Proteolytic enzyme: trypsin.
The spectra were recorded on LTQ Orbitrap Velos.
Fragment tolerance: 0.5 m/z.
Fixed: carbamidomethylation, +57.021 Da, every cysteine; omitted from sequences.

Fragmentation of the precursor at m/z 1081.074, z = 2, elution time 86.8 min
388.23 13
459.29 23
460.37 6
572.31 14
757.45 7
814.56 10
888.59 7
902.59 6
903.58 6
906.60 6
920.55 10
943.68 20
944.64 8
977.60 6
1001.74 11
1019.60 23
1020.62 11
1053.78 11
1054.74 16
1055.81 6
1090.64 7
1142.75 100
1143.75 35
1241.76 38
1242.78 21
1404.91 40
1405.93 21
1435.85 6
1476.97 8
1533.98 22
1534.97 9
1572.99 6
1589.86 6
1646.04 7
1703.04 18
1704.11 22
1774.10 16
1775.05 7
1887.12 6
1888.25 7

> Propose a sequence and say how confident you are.
ITDQGLEYVAQEELLALQK
Confidence in the match: almost certain, 99%
Competing matches: none

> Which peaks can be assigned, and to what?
{"1142.75": "y_10", "1404.91": "y_12", "1241.76": "y_11", "1143.75": "y_10 isotope", "1019.60": "b_9", "459.29": "y_4", "1533.98": "y_13", "1704.11": "y_15", "1242.78": "y_11 isotope", "1405.93": "y_12 isotope", "943.68": "y_8", "1703.04": "b_15", "1774.10": "b_16", "1054.74": "y_9-NH3", "572.31": "y_5 or y_10 2+", "388.23": "y_3", "1020.62": "b_9 isotope", "1001.74": "b_9-H2O", "1053.78": "y_9-H2O", "814.56": "y_7", "920.55": "b_8", "1534.97": "y_13 isotope", "1476.97": "b_13", "944.64": "y_8 isotope", "757.45": "b_7", "1775.05": "b_16 isotope", "1888.25": "b_17 isotope", "1090.64": "b_10", "1887.12": "b_17", "902.59": "b_8-H2O", "1589.86": "b_14", "460.37": "y_4 isotope", "1055.81": "y_9-NH3 isotope", "1572.99": "b_14-NH3"}

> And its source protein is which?
Lipopolysaccharide binding protein (LBP, A0AC11CV71), residues 34 to 52.

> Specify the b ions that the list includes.
b7, b8, b9, b10, b13, b14, b15, b16 and b17.

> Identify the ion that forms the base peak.
m/z 1142.75, ion y_10, the last 10 residues (AQEELLALQK), charge 1+.